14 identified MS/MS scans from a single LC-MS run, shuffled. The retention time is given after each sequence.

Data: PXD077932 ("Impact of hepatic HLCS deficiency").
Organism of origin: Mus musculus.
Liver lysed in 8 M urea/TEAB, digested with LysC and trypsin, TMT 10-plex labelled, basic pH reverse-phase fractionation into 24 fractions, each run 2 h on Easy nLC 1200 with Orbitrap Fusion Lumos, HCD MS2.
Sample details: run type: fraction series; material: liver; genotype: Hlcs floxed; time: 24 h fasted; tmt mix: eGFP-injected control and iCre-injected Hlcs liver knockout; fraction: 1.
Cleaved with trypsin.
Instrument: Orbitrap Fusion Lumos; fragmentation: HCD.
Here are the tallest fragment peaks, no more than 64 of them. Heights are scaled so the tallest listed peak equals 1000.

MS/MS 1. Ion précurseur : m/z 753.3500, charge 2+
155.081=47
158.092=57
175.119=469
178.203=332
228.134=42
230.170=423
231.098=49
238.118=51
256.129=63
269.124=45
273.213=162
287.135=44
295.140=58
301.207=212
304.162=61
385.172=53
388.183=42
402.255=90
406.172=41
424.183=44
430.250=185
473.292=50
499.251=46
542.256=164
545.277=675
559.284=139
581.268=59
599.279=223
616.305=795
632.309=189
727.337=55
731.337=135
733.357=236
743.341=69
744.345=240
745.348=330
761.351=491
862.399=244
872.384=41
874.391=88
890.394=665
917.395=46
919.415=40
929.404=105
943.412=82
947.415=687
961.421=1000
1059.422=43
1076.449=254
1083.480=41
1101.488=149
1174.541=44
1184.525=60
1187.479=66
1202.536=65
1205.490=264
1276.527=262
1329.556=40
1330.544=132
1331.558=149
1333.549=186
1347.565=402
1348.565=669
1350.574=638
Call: [TMT6plex]-AEDSEEGPGTER
Conf.: 99%
Other possibilities: none
Peaks accounted for: 155.08 is internal-GP, 158.09 is y1-NH3+, 175.12 is y1+, 230.17 is cleaved tag, 231.10 is internal-TE, 238.12 is internal-PGT-H2O, 256.13 is internal-PGT, 273.21 is a1+, 287.14 is y2-NH3+, 301.21 is b1+, 304.16 is y2+, 385.17 is internal-PGTE, 388.18 is y3-NH3+, 402.26 is a2+, 430.25 is b2+, 542.26 is y5-NH3+, 545.28 is b3+, 559.28 is y5+, 599.28 is y6-NH3+, 616.31 is y6+, 632.31 is b4+, 727.34 is y7-H2O+, 733.36 is a5+, 743.34 is b5-H2O+, 744.35 is parent-H2O++, 745.35 is y7+, 761.35 is b5+, 862.40 is a6+, 872.38 is b6-H2O+, 874.39 is y8+, 890.39 is b6+, 919.42 is a7+, 929.40 is b7-H2O+, 943.41 is y9-H2O+, 947.42 is b7+, 961.42 is y9+, 1059.42 is y10-NH3+, 1076.45 is y10+, 1083.48 is b9-H2O+, 1101.49 is b9+, 1174.54 is a10+, 1184.53 is b10-H2O+, 1187.48 is y11-H2O+, 1202.54 is b10+, 1205.49 is y11+
RT (min): 8.1

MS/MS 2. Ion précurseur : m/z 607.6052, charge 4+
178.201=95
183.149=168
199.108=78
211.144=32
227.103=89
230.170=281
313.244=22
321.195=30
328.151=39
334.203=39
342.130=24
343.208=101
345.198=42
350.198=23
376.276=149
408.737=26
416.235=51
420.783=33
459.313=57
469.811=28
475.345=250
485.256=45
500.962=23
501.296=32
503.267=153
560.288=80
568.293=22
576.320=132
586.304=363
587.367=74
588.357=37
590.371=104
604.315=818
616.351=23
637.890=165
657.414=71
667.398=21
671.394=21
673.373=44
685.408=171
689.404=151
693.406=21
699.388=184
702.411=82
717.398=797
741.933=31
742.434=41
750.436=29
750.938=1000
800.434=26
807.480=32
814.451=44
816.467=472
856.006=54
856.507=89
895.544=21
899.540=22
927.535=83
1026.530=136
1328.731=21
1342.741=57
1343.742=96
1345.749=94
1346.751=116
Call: [TMT6plex]-DASTIPIPETK[TMT6plex]PEDVK[TMT6plex]
Conf.: 99%
Other possibilities: none
Peaks accounted for: 183.15 is internal-IP-CO, 199.11 is internal-PE-CO, 211.14 is internal-IP, 227.10 is internal-PE, 230.17 is cleaved tag, 328.15 is internal-PET, 342.13 is internal-PED, 345.20 is b1+, 376.28 is y1+, 408.74 is y5++, 416.24 is b2+, 459.31 is internal-TK[TMT6plex], 475.35 is y2+, 485.26 is b3-H2O+, 500.96 is y9+++, 501.30 is y9+++ isotope, 503.27 is b3+, 576.32 is a4+, 586.30 is b4-H2O+, 587.37 is y6++, 588.36 is internal-ETK[TMT6plex], 590.37 is y3+, 604.32 is b4+, 637.89 is y7++, 671.39 is y14+++, 685.41 is internal-PETK[TMT6plex], 689.40 is a5+, 693.41 is y8-H2O++, 699.39 is b5-H2O+, 702.41 is y8++, 717.40 is b5+, 741.93 is y9-H2O++, 742.43 is y9-H2O++ isotope, 750.94 is y9++, 807.48 is y10++, 814.45 is b6+, 816.47 is y5+, 856.01 is y11++, 856.51 is y11++ isotope, 895.54 is internal-PIPETK[TMT6plex], 899.54 is a7+, 927.54 is b7+
RT (min): 35.9

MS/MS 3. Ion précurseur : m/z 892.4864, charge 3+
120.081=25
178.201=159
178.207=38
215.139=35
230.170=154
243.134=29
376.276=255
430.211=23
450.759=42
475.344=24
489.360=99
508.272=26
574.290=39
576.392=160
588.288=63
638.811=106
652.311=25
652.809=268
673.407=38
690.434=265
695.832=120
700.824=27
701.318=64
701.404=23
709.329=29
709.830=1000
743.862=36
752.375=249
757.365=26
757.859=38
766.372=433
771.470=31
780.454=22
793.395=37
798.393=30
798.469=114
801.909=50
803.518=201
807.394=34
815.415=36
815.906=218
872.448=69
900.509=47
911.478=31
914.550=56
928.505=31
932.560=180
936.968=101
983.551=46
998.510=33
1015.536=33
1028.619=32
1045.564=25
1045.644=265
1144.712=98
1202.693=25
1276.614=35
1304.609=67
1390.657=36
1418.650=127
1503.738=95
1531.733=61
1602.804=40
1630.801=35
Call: [TMT6plex]-GREENISC[Carbamidomethyl]ENLVLEINSLK[TMT6plex]
Conf.: 99%
Other possibilities: none
Peaks accounted for: 215.14 is internal-LE-CO, 230.17 is cleaved tag, 243.13 is internal-LE, 376.28 is y1+, 489.36 is y2+, 508.27 is b7++, 576.39 is y3+, 588.29 is b8++, 652.81 is b9++, 673.41 is y4-NH3+, 690.43 is y4+, 700.82 is b10-H2O++, 701.32 is b10-NH3++, 709.83 is b10++, 757.37 is b11-H2O++, 757.86 is b11-NH3++, 766.37 is b11++, 798.39 is b5-NH3+, 803.52 is y5+, 807.39 is b12-NH3++, 815.42 is b5+, 815.91 is b12++, 872.45 is b13++, 900.51 is a6+, 911.48 is b6-NH3+, 914.55 is y6-H2O+, 928.51 is b6+, 932.56 is y6+, 936.97 is b14++, 998.51 is b7-NH3+, 1015.54 is b7+, 1028.62 is y7-NH3+, 1045.64 is y7+, 1144.71 is y8+, 1276.61 is a9+, 1304.61 is b9+, 1390.66 is a10+, 1418.65 is b10+, 1503.74 is a11+, 1531.73 is b11+, 1602.80 is a12+, 1630.80 is b12+
RT (min): 54.9

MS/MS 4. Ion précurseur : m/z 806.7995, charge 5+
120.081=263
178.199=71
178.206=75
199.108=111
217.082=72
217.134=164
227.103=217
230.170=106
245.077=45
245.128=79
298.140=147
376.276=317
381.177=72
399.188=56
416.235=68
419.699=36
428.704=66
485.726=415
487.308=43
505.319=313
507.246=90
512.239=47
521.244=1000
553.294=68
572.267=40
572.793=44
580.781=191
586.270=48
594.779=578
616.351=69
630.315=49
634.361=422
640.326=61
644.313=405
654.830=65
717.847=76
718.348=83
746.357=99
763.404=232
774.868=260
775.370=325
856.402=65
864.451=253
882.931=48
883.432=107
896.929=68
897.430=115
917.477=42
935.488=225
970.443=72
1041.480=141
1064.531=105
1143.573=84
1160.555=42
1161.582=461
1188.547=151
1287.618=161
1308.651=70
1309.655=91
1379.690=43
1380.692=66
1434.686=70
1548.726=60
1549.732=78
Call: [TMT6plex]-ADHSSENAFVFGGPFLTDESSLLAFPEATEEEK[TMT6plex]
Conf.: 99%
Other possibilities: none
Peaks accounted for: 120.08 is imm(F), 199.11 is internal-PE-CO, 217.08 is internal-SE, 217.13 is internal-PF-CO, 227.10 is internal-PE, 230.17 is cleaved tag, 245.08 is internal-DE, 245.13 is internal-PF, 298.14 is internal-PEA, 376.28 is y1+, 399.19 is internal-PEAT, 416.24 is b2+, 419.70 is b6-H2O++, 428.70 is b6++, 485.73 is b7++, 487.31 is y2-H2O+, 505.32 is y2+, 512.24 is b8-H2O++, 521.24 is b8++, 553.29 is b3+, 586.27 is b9-NH3++, 594.78 is b9++, 616.35 is y3-H2O+, 634.36 is y3+, 640.33 is b4+, 644.31 is b10++, 654.83 is y9++, 717.85 is b11++, 718.35 is b11++ isotope, 746.36 is b12++, 763.40 is y4+, 774.87 is b13++, 775.37 is b13++ isotope, 856.40 is b6+, 864.45 is y5+, 896.93 is b15++, 897.43 is b15++ isotope, 917.48 is y6-H2O+, 935.49 is y6+, 970.44 is b7+, 1041.48 is b8+, 1064.53 is y7+, 1143.57 is y8-H2O+, 1160.56 is a9+, 1161.58 is y8+, 1188.55 is b9+, 1287.62 is b10+, 1308.65 is y9+, 1309.66 is y9+ isotope, 1379.69 is y10+, 1380.69 is y10+ isotope, 1434.69 is b11+, 1548.73 is b13+, 1549.73 is b13+ isotope
RT (min): 66.2

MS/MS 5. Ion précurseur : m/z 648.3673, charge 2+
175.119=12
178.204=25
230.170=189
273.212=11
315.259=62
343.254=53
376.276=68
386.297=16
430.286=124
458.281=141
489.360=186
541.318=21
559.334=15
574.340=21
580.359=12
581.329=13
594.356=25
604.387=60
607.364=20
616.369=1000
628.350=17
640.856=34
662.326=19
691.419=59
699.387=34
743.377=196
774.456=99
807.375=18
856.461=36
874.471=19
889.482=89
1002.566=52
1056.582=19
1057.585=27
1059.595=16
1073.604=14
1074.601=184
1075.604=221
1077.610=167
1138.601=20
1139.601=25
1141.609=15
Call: [TMT6plex]-LDM[Oxidation]SDLK[TMT6plex]
Conf.: 99%
Other possibilities: none
Peaks accounted for: 230.17 is cleaved tag, 315.26 is a1+, 343.25 is b1+, 376.28 is y1+, 430.29 is a2+, 458.28 is b2+, 489.36 is y2+, 541.32 is b3-CH4SO+, 604.39 is y3+, 616.37 is parent-CH4SO++, 628.35 is b4-CH4SO+, 691.42 is y4+, 743.38 is b5-CH4SO+, 774.46 is y5-CH4SO+, 807.38 is b5+, 856.46 is b6-CH4SO+, 889.48 is y6-CH4SO+
RT (min): 23.5

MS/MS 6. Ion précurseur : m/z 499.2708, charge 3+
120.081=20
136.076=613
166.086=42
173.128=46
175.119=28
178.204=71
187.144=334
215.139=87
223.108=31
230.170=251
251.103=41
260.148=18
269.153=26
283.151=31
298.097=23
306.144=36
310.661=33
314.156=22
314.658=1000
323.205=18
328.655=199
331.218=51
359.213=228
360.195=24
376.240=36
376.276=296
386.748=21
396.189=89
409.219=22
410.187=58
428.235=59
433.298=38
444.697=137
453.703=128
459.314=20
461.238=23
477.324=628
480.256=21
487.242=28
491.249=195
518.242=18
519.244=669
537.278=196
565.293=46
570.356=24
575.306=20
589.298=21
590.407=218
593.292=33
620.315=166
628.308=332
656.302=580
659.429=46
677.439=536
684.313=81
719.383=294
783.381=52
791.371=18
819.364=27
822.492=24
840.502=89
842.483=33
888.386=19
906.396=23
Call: [TMT6plex]-EC[Carbamidomethyl]HYSITK[TMT6plex]
Conf.: 99%
Other possibilities: none
Peaks accounted for: 136.08 is imm(Y), 187.14 is internal-IT-CO, 215.14 is internal-IT, 223.11 is internal-YS-CO, 230.17 is cleaved tag, 251.10 is internal-YS, 298.10 is internal-C[Carbamidomethyl]H, 328.66 is b3++, 331.22 is a1+, 359.21 is b1+, 376.28 is y1+, 410.19 is b4++, 444.70 is b5-H2O++, 453.70 is b5++, 459.31 is y2-H2O+, 477.32 is y2+, 491.25 is a2+, 519.24 is b2+, 590.41 is y3+, 628.31 is a3+, 656.30 is b3+, 659.43 is y4-H2O+, 677.44 is y4+, 791.37 is a4+, 819.36 is b4+, 822.49 is y5-H2O+, 840.50 is y5+, 888.39 is b5-H2O+, 906.40 is b5+
RT (min): 12.7

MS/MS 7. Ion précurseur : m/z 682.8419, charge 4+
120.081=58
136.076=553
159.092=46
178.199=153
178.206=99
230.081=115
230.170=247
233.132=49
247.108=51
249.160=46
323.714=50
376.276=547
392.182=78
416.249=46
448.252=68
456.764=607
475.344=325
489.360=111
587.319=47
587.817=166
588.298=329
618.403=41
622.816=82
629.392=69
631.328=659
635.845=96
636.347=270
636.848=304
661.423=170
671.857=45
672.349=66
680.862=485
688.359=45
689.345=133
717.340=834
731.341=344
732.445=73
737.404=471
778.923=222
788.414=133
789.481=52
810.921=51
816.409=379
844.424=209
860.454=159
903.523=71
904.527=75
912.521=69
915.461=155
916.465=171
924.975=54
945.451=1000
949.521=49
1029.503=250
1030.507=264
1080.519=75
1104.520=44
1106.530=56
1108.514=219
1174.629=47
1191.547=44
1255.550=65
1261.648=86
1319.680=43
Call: [TMT6plex]-WGDEVEYM[Oxidation]LVSFDHENRK[TMT6plex]
Conf.: 99%
Other possibilities: none
Peaks accounted for: 120.08 is imm(F), 136.08 is imm(Y), 159.09 is imm(W), 230.17 is cleaved tag, 323.71 is y3++, 376.28 is y1+, 392.18 is internal-VEY, 416.25 is b1+, 448.25 is y5-NH3++, 456.76 is y5++, 587.82 is y7++, 588.30 is b3+, 622.82 is y8-NH3++, 629.39 is y3-NH3+, 631.33 is y8++, 671.86 is y9-H2O++, 672.35 is y9-NH3++, 680.86 is y9++, 689.35 is a4+, 717.34 is b4+, 737.40 is y10++, 778.92 is y11-CH4SO++, 788.41 is a5+, 810.92 is y11++, 816.41 is b5+, 912.52 is y5+, 945.45 is b6+, 1080.52 is a7+, 1108.51 is b7+, 1191.55 is b8-CH4SO+, 1255.55 is b8+, 1261.65 is y8+
RT (min): 52.8

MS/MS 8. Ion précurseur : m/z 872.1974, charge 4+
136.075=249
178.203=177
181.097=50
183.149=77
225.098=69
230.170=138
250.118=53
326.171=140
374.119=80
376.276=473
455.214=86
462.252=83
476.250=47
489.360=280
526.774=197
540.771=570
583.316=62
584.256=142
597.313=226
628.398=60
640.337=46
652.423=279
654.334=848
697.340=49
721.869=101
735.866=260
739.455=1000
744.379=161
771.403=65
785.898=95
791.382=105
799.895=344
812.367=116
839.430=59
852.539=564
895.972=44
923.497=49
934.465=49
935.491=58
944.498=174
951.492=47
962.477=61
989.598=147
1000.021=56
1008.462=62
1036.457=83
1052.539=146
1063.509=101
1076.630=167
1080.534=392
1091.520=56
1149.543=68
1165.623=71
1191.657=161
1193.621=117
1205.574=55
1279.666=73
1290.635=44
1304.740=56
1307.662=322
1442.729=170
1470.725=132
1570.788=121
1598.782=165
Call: [TMT6plex]-RIEC[Carbamidomethyl]YEINYQPLDEELDSHLSYIK[TMT6plex]
Conf.: 99%
Other possibilities: none
Peaks accounted for: 136.08 is imm(Y), 225.10 is internal-SH, 230.17 is cleaved tag, 326.17 is internal-PLD, 374.12 is internal-DEE, 376.28 is y1+, 455.21 is internal-PLDE, 476.25 is b5++, 489.36 is y2+, 540.77 is b6++, 584.26 is internal-PLDEE, 597.31 is b7++, 628.40 is b3+, 652.42 is y3+, 654.33 is b8++, 697.34 is internal-PLDEEL, 735.87 is b9++, 739.46 is y4+, 771.40 is b4-NH3+, 791.38 is b10-NH3++, 799.90 is b10++, 839.43 is y12++, 852.54 is y5+, 895.97 is y13++, 923.50 is a5+, 934.47 is b5-NH3+, 935.49 is y14-H2O++, 944.50 is y14++, 951.49 is b5+, 962.48 is b13++, 989.60 is y6+, 1000.02 is y15-NH3++, 1052.54 is a6+, 1063.51 is b6-NH3+, 1076.63 is y7+, 1080.53 is b6+, 1091.52 is b15++, 1165.62 is a7+, 1191.66 is y8+, 1193.62 is b7+, 1205.57 is b17++, 1279.67 is a8+, 1290.64 is b8-NH3+, 1304.74 is y9+, 1307.66 is b8+, 1442.73 is a9+, 1470.73 is b9+, 1570.79 is a10+, 1598.78 is b10+
RT (min): 55.6

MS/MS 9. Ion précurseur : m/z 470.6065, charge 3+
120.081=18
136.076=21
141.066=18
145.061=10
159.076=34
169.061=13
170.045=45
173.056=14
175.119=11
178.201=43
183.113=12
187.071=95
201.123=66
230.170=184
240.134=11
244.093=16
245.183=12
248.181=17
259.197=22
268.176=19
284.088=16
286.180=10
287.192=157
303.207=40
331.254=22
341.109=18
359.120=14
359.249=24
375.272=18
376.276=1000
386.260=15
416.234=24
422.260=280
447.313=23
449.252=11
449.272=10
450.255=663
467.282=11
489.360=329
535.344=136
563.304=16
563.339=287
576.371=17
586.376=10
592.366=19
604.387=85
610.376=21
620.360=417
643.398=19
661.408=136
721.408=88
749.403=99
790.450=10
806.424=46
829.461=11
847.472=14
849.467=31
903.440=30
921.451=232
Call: [TMT6plex]-GYIGEGDIK[TMT6plex]
Conf.: 99%
Other possibilities: none
Peaks accounted for: 136.08 is imm(Y), 145.06 is internal-GD-CO, 159.08 is internal-GE-CO, 169.06 is internal-GE-H2O, 173.06 is internal-GD, 187.07 is internal-GE, 230.17 is cleaved tag, 244.09 is internal-GEG, 245.18 is y2++, 259.20 is a1+, 287.19 is b1+, 359.12 is internal-GEGD, 359.25 is y1-NH3+, 376.28 is y1+, 422.26 is a2+, 450.26 is b2+, 489.36 is y2+, 535.34 is a3+, 563.34 is b3+, 586.38 is y3-H2O+, 592.37 is a4+, 604.39 is y3+, 620.36 is b4+, 643.40 is y4-H2O+, 661.41 is y4+, 721.41 is a5+, 749.40 is b5+, 790.45 is y5+, 806.42 is b6+, 829.46 is y6-H2O+, 847.47 is y6+, 903.44 is b7-H2O+, 921.45 is b7+
RT (min): 27.2

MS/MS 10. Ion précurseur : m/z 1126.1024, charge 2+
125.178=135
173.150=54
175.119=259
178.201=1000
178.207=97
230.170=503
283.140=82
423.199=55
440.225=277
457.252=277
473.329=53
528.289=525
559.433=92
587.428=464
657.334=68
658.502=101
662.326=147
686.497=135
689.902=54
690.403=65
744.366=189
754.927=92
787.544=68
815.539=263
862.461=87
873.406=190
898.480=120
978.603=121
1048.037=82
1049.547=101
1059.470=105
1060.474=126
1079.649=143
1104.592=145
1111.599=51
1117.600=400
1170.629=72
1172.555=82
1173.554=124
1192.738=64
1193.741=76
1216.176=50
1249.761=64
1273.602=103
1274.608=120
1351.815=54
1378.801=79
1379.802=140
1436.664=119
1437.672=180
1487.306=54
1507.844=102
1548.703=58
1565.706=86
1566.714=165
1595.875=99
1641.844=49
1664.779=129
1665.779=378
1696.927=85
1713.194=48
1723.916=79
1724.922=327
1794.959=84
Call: [TMT6plex]-K[TMT6plex]VEYTLGEESEAPGQR
Conf.: 99%
Other possibilities: none
Peaks accounted for: 175.12 is y1+, 230.17 is cleaved tag, 283.14 is internal-PGQ, 440.23 is y4-NH3+, 457.25 is y4+, 528.29 is y5+, 559.43 is a1+, 587.43 is b1+, 657.33 is y6+, 658.50 is a2+, 686.50 is b2+, 689.90 is b8++, 690.40 is b8++ isotope, 744.37 is y7+, 787.54 is a3+, 815.54 is b3+, 862.46 is b11++, 873.41 is y8+, 978.60 is b4+, 1059.47 is y10+, 1060.47 is y10+ isotope, 1079.65 is b5+, 1117.60 is parent-NH3++, 1172.56 is y11+, 1192.74 is b6+, 1193.74 is b6+ isotope, 1249.76 is b7+, 1273.60 is y12+, 1274.61 is y12+ isotope, 1378.80 is b8+, 1436.66 is y13+, 1437.67 is y13+ isotope, 1507.84 is b9+, 1565.71 is y14+, 1664.78 is y15+, 1723.92 is b11+, 1794.96 is b12+
RT (min): 21.0

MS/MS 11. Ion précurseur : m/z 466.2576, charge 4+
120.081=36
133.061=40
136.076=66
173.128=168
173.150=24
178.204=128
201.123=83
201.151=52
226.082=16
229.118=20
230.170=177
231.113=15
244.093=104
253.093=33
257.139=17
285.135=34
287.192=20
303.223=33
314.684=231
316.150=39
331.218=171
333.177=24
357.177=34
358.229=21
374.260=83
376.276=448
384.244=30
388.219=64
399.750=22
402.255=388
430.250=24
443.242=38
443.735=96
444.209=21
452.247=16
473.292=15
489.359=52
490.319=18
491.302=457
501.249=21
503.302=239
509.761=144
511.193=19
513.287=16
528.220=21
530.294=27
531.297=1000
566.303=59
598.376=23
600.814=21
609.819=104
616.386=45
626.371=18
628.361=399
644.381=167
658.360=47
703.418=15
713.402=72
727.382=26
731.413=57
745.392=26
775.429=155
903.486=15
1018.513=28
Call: [TMT6plex]-TAELSLDQFHDK[TMT6plex]
Conf.: 99%
Other possibilities: none
Peaks accounted for: 120.08 is imm(F), 173.13 is internal-LS-CO, 201.12 is internal-LS, 229.12 is internal-LD, 230.17 is cleaved tag, 244.09 is internal-DQ, 253.09 is internal-HD, 257.14 is internal-FH-CO, 285.14 is internal-FH, 303.22 is a1+, 314.68 is y3++, 316.15 is internal-SLD, 331.22 is b1+, 357.18 is internal-LDQ, 374.26 is a2+, 376.28 is y1+, 384.24 is b2-H2O+, 388.22 is y4++, 402.26 is b2+, 443.24 is y5-H2O++, 443.74 is y5-NH3++, 444.21 is internal-SLDQ, 452.25 is y5++, 473.29 is y2-H2O+, 491.30 is y2+, 501.25 is y6-NH3++, 503.30 is a3+, 509.76 is y6++, 513.29 is b3-H2O+, 528.22 is internal-DQFH, 531.30 is b3+, 566.30 is y7++, 600.81 is y8-H2O++, 609.82 is y8++, 616.39 is a4+, 626.37 is b4-H2O+, 628.36 is y3+, 644.38 is b4+, 703.42 is a5+, 713.40 is b5-H2O+, 731.41 is b5+, 775.43 is y4+, 903.49 is y5+, 1018.51 is y6+
RT (min): 36.4

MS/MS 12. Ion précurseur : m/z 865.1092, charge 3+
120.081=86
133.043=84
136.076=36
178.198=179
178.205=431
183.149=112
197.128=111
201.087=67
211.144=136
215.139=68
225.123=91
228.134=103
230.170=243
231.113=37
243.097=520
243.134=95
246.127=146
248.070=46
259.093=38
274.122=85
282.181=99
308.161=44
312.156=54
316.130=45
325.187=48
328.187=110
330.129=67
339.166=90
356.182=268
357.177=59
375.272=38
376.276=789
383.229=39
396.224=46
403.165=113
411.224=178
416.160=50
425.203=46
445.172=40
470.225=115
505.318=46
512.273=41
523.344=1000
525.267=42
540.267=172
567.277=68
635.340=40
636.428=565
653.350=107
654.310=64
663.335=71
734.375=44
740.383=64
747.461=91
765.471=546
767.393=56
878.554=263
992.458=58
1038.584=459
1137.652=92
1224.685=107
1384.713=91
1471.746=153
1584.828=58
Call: [Acetyl]-AELNPLAEELSC[Carbamidomethyl]SVC[Carbamidomethyl]LELFK[TMT6plex]
Conf.: 99%
Other possibilities: none
Peaks accounted for: 120.08 is imm(F), 133.04 is imm(C(cam)), 183.15 is internal-PL-CO, 201.09 is internal-AE, 211.14 is internal-PL, 215.14 is internal-EL-CO, 225.12 is internal-EL-H2O, 228.13 is internal-LN, 230.17 is cleaved tag, 243.10 is b2+, 243.13 is internal-EL, 246.13 is internal-C[Carbamidomethyl]L-CO, 248.07 is internal-SC[Carbamidomethyl], 259.09 is internal-EE, 274.12 is internal-C[Carbamidomethyl]L, 282.18 is internal-PLA, 325.19 is internal-LNP, 328.19 is a3+, 330.13 is internal-AEE, 339.17 is internal-ELN-H2O, 356.18 is b3+, 357.18 is internal-ELN, 376.28 is y1+, 396.22 is internal-NPLA, 403.17 is internal-C[Carbamidomethyl]LE, 411.22 is internal-PLAE, 470.23 is b4+, 523.34 is y2+, 540.27 is internal-PLAEE, 567.28 is b5+, 636.43 is y3+, 653.35 is internal-PLAEEL, 663.34 is b6-NH3+, 734.38 is b7-NH3+, 747.46 is y4-H2O+, 765.47 is y4+, 878.55 is y5+, 992.46 is b9-NH3+, 1038.58 is y6+, 1137.65 is y7+, 1224.69 is y8+, 1384.71 is y9+, 1471.75 is y10+, 1584.83 is y11+
RT (min): 78.0

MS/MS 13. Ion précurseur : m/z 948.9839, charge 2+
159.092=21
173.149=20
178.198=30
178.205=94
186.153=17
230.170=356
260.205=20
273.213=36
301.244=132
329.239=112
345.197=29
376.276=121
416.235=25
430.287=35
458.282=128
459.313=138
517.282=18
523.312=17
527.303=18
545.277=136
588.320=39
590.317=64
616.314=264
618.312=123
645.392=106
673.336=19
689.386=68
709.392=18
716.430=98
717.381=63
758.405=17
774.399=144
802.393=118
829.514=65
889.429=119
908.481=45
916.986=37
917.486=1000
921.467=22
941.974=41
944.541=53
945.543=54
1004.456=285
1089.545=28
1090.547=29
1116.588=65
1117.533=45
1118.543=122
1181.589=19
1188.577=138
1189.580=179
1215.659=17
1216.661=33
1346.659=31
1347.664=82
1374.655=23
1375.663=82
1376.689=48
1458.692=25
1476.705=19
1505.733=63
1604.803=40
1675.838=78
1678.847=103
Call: [TMT6plex]-VEC[Carbamidomethyl]VGDDIAWM[Oxidation]K[TMT6plex]
Conf.: 99%
Other possibilities: none
Peaks accounted for: 159.09 is imm(W), 230.17 is cleaved tag, 301.24 is a1+, 329.24 is b1+, 376.28 is y1+, 430.29 is a2+, 458.28 is b2+, 459.31 is y2-CH4SO+, 523.31 is y2+, 590.32 is a3+, 618.31 is b3+, 645.39 is y3-CH4SO+, 689.39 is a4+, 709.39 is y3+, 716.43 is y4-CH4SO+, 717.38 is b4+, 774.40 is b5+, 829.51 is y5-CH4SO+, 889.43 is b6+, 916.99 is parent-CH4SO++, 944.54 is y6-CH4SO+, 945.54 is y6-CH4SO+ isotope, 1004.46 is b7+, 1089.55 is a8+, 1090.55 is a8+ isotope, 1116.59 is y8-CH4SO+, 1117.53 is b8+, 1188.58 is b9+, 1189.58 is b9+ isotope, 1215.66 is y9-CH4SO+, 1346.66 is a10+, 1374.66 is b10+
RT (min): 45.9

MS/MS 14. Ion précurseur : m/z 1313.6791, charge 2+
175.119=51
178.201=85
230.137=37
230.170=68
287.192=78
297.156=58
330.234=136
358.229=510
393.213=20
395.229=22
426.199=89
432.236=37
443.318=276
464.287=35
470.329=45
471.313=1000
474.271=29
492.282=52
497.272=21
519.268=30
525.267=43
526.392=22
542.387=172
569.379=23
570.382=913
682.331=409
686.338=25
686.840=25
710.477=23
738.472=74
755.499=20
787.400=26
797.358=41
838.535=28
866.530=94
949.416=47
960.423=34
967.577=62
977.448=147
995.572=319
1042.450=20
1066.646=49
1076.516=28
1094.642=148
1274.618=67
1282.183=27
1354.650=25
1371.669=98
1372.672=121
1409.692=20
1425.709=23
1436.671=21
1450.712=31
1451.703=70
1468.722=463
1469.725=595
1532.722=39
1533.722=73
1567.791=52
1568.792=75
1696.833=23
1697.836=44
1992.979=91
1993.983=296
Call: [TMT6plex]-GAIVPAQEVPPPTVPM[Oxidation]DYSWAR
Conf.: 99%
Other possibilities: none
Peaks accounted for: 175.12 is y1+, 230.17 is cleaved tag, 287.19 is b1+, 297.16 is internal-PAQ, 330.23 is a2+, 358.23 is b2+, 393.21 is internal-PPPT, 395.23 is internal-PPTV, 426.20 is internal-PAQE, 432.24 is y3+, 443.32 is a3+, 471.31 is b3+, 492.28 is internal-PPPTV, 519.27 is y4+, 525.27 is internal-PAQEV, 542.39 is a4+, 570.38 is b4+, 682.33 is y5+, 710.48 is a6+, 738.47 is b6+, 797.36 is y6+, 838.54 is a7+, 866.53 is b7+, 967.58 is a8+, 977.45 is y8-CH4SO+, 995.57 is b8+, 1066.65 is a9+, 1076.52 is y9-CH4SO+, 1094.64 is b9+, 1274.62 is y11-CH4SO+, 1371.67 is y12-CH4SO+, 1372.67 is y12-CH4SO+ isotope, 1468.72 is y13-CH4SO+, 1469.73 is y13-CH4SO+ isotope, 1532.72 is y13+, 1567.79 is y14-CH4SO+, 1568.79 is y14-CH4SO+ isotope, 1696.83 is y15-CH4SO+, 1697.84 is y15-CH4SO+ isotope, 1992.98 is y18-CH4SO+
RT (min): 50.9